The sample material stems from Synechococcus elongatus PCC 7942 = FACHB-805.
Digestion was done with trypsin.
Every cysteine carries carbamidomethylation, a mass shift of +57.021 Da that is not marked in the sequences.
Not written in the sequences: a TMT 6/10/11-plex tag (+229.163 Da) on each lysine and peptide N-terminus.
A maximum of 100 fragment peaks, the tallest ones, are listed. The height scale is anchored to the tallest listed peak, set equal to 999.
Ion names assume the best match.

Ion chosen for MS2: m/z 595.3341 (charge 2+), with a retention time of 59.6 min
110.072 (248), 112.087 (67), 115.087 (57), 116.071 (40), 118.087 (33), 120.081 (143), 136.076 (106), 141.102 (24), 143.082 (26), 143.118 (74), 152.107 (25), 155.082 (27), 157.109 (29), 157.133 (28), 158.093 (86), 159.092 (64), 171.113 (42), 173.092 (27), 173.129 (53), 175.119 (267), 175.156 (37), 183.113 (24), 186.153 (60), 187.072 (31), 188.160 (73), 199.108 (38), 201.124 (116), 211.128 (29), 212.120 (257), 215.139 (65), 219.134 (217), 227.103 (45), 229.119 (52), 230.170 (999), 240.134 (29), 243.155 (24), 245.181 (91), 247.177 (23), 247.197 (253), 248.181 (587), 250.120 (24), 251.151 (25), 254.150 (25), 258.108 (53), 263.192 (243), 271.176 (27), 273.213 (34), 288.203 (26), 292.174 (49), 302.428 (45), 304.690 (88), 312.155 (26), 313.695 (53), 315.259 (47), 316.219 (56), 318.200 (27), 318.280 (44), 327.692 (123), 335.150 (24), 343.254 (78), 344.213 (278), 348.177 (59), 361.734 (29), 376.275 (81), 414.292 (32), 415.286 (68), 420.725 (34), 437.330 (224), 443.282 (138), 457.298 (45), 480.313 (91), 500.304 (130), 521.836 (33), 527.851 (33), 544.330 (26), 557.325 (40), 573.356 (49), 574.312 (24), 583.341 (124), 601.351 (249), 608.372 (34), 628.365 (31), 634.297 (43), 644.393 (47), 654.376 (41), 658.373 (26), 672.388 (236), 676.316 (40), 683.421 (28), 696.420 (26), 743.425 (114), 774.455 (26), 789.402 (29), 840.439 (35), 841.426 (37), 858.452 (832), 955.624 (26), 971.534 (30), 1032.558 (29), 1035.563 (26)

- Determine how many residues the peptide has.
  It has 10 residues.

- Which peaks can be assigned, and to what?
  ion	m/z
y1	118.087
y2-H2O	201.124
y2	219.134
cleaved tag	230.170
int. AAD	258.108
a1	316.219
b1	344.213
a2	415.286
b2	443.282
b3	500.304
a4	573.356
b4-H2O	583.341
b4	601.351
a5	644.393
b5-H2O	654.376
b5	672.388
b6	743.425
b7-H2O	840.439
b7-NH3	841.426
b7	858.452
b8	971.534

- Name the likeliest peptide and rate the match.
  1) NVGTAADLTV, 0.99